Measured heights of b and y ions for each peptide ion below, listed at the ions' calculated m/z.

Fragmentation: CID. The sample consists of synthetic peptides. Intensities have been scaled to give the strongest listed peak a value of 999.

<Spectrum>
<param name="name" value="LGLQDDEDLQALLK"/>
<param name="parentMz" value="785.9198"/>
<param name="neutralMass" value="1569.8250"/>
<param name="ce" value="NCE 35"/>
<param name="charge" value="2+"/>
<mz>1457.748 1424.727 1311.643 1287.643 1198.559 1159.584 1127.521 1044.557 999.463 929.530 886.379 800.488 771.352 729.378 700.867 685.461 644.325 642.309 572.377 527.282 444.318 412.255 373.281 284.197 260.197</mz>
<height>20 90 190 170 160 999 140 480 70 320 140 280 50 90 380 240 310 100 260 140 270 110 130 40 110</height>
<ann>"y13" "b13" "b12" "y11" "b11" "y10" "b10" "y9" "b9" "y8" "b8" "y7" "b7" "y13++" "y12++" "y6" "y11++" "b6" "y5" "b5" "y4" "b4" "y3" "b3" "y2"</ann>
</Spectrum>

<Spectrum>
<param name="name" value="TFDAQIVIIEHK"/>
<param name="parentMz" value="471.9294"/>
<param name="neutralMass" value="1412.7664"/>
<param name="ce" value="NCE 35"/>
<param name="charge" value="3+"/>
<mz>738.451 676.330 656.867 639.382 583.332 526.298 490.300 426.271 413.214 369.729 284.172 249.123</mz>
<height>20 20 120 50 999 80 10 20 10 20 10 80</height>
<ann>"y6" "b6" "y11++" "y5" "y10++" "y4" "y8++" "y7++" "y3" "y6++" "y2" "b2"</ann>
</Spectrum>

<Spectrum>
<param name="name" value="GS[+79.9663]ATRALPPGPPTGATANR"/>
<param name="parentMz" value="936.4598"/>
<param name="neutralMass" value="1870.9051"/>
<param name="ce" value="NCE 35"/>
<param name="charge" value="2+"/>
<mz>1697.801 1319.707 1248.670 1135.585 1038.533 988.461 941.480 907.949 884.458 849.404 834.387 824.450 788.931 787.406 756.864 738.408 737.334 706.340 690.353 642.311 624.250 589.305 568.296 553.213 532.284</mz>
<height>20 40 50 999 30 20 30 30 70 20 40 579 40 20 20 110 330 10 10 10 20 30 10 10 10</height>
<ann>"b18" "y14" "y13" "y12" "y11" "b10" "y10" "y18++" "y9" "b18++" "b8" "y17++" "y16++" "y8" "b16++" "y15++" "b7" "b15++" "y7" "b13++" "b6" "y6" "y12++" "b5" "y5"</ann>
</Spectrum>

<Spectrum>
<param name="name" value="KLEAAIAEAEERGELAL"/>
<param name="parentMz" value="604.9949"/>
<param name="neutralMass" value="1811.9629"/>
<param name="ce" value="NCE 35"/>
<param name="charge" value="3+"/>
<mz>842.941 841.441 805.923 787.431 749.381 684.859 656.349 578.298 513.303 502.287 316.223 203.139</mz>
<height>190 999 759 10 230 20 70 10 10 20 40 40</height>
<ann>"y16++" "b16++" "b15++" "y7" "b14++" "b13++" "b12++" "b11++" "b5" "y5" "y3" "y2"</ann>
</Spectrum>

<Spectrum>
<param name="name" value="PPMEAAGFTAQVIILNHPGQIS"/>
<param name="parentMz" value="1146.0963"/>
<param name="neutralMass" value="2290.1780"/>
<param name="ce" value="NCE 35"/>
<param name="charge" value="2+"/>
<mz>1966.039 1836.997 1790.926 1765.960 1694.922 1653.867 1637.901 1539.824 1490.833 1426.740 1389.785 1318.748 1313.656 1200.572 1190.689 1101.503 1097.570 1093.575 1091.621 1037.033 983.523 978.537 973.445 973.004 944.493 919.002 902.408 895.967 883.483 865.453 801.360 752.369 654.292 638.326 597.270 526.233 501.267 455.196</mz>
<height>20 60 390 80 190 100 100 110 240 270 180 110 320 220 140 150 30 999 290 569 10 350 180 50 110 10 130 230 20 380 120 230 50 110 140 120 350 170</height>
<ann>"y19" "y18" "b17" "y17" "y16" "b16" "y15" "b15" "y14" "b14" "y13" "y12" "b13" "b12" "y11" "b11" "y21++" "b21++" "y10" "b20++" "y19++" "y9" "b10" "b19++" "b18++" "y18++" "b9" "b17++" "y17++" "y8" "b8" "y7" "b7" "y6" "b6" "b5" "y5" "b4"</ann>
</Spectrum>

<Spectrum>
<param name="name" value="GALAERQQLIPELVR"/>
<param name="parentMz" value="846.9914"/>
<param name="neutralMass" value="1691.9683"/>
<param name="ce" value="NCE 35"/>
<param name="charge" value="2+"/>
<mz>1518.864 1419.795 1306.711 1177.669 1095.652 1080.616 967.532 854.448 839.535 818.481 782.962 759.936 726.451 710.401 690.902 653.859 626.380 613.367 598.331 540.812 516.314 484.270 442.230 427.728 387.271 313.187</mz>
<height>310 80 440 20 320 999 370 50 160 70 70 20 330 30 30 30 679 819 130 10 20 30 20 10 260 10</height>
<ann>"b14" "b13" "b12" "b11" "y9" "b10" "b9" "b8" "y7" "y14++" "y13++" "b14++" "y6" "b13++" "y11++" "b12++" "y10++" "y5" "b6" "b10++" "y4" "b9++" "b5" "b8++" "y3" "b4"</ann>
</Spectrum>

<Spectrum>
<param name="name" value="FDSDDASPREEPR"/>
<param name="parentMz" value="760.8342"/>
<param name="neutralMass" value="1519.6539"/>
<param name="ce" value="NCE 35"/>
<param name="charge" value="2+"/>
<mz>1346.550 1249.497 1120.454 991.412 941.480 870.443 783.411 738.258 687.300 629.787 586.271 580.189 530.257 528.757 471.244 435.725 401.214 392.209 272.172</mz>
<height>10 719 70 30 30 10 20 30 20 999 20 10 40 330 480 10 40 20 559</height>
<ann>"b12" "b11" "b10" "b9" "y8" "y7" "y6" "b7" "y12++" "y11++" "y10++" "b5" "y4" "y9++" "y8++" "y7++" "y3" "y6++" "y2"</ann>
</Spectrum>

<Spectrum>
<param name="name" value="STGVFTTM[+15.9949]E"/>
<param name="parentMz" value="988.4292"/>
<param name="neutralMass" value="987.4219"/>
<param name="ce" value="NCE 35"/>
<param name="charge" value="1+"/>
<mz>901.397 841.376 800.349 743.328 694.341 644.260 593.293 497.191 492.245 396.144 345.177 295.096</mz>
<height>30 380 609 150 200 999 120 599 70 250 10 110</height>
<ann>"y8" "b8" "y7" "y6" "b7" "y5" "b6" "y4" "b5" "y3" "b4" "y2"</ann>
</Spectrum>

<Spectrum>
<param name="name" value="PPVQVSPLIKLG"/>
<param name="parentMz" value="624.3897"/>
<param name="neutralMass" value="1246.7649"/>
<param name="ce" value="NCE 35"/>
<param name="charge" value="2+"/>
<mz>1059.656 931.561 826.540 818.477 727.471 640.439 608.340 586.874 575.863 530.332 521.308 430.302 422.240 317.218 294.181</mz>
<height>149 999 11 264 23 23 57 873 34 46 80 23 23 115 11</height>
<ann>"b10" "b9" "y8" "b8" "y7" "y6" "b6" "b11++" "y11++" "b10++" "b5" "y4" "b4" "y3" "b3"</ann>
</Spectrum>

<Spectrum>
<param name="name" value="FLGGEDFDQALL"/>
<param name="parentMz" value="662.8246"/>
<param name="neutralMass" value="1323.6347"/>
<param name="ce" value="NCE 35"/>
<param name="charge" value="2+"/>
<mz>1193.547 1080.463 1064.490 1009.426 881.368 821.404 766.341 619.272 559.309 504.245 444.282 261.160 245.186</mz>
<height>210 999 105 79 53 79 131 263 105 131 26 26 131</height>
<ann>"b11" "b10" "y10" "b9" "b8" "y7" "b7" "b6" "y5" "b5" "y4" "b2" "y2"</ann>
</Spectrum>

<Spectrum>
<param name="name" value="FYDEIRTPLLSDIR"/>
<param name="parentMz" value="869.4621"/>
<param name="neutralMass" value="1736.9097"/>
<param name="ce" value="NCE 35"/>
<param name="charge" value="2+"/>
<mz>1563.805 1450.721 1335.694 1248.662 1135.578 925.441 914.531 824.394 813.483 795.928 714.396 656.883 592.362 555.209 288.203</mz>
<height>30 999 20 30 20 30 70 50 70 10 20 180 130 10 440</height>
<ann>"b13" "b12" "b11" "b10" "b9" "b7" "y8" "b6" "y7" "y13++" "y12++" "y11++" "y10++" "b4" "y2"</ann>
</Spectrum>

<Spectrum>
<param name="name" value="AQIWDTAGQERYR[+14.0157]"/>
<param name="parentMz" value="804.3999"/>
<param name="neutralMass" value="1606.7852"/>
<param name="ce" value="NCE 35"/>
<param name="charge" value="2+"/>
<mz>1419.665 1295.613 1256.602 1109.533 1100.501 994.506 893.459 843.400 822.422 786.378 768.881 765.400 715.341 704.852 648.310 637.342 614.293 555.270 508.299 499.266 497.757 447.233 411.714 352.198 313.187</mz>
<height>60 10 40 30 30 110 20 10 40 180 50 10 30 60 60 10 40 40 110 60 999 30 20 30 30</height>
<ann>"b12" "y10" "b11" "y9" "b10" "y8" "y7" "b8" "y6" "b7" "y12++" "y5" "b6" "y11++" "y10++" "y4" "b5" "y9++" "y3" "b4" "y8++" "y7++" "y6++" "y2" "b3"</ann>
</Spectrum>